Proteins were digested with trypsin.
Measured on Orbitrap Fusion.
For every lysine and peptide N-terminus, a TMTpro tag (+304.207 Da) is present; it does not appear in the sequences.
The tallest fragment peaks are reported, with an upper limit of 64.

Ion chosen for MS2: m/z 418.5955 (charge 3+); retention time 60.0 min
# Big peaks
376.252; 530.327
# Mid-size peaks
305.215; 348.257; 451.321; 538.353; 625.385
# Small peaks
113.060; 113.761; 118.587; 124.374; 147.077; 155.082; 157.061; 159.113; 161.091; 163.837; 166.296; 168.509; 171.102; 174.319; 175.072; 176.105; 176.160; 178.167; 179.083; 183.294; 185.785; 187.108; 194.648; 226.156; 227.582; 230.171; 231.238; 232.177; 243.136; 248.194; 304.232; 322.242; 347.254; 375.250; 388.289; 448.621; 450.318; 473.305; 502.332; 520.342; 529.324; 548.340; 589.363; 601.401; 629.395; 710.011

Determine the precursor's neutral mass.
Using (m/z − 1.00728) × 3, the mass is 1252.765 Da.

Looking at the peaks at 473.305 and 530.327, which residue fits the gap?
The gap equals 57.022 and corresponds to glycine (G), which has a residue mass of 57.021.

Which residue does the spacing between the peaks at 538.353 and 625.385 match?
gap=87.032; residue=serine (S); residue mass=87.032

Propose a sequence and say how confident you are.
* APGVSSK (98%)

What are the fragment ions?
y1	451.321
y2	538.353
y3	625.385
b1	376.252
b2	473.305
b3	530.327
b4	629.395
y2-18	520.342
a1	348.257
a3	502.332
a4	601.401
internal SS-28	147.077
internal PG	155.082
internal SS-18	157.061
internal VS-28	159.113
internal SS	175.072
internal VS	187.108
whole tag	305.215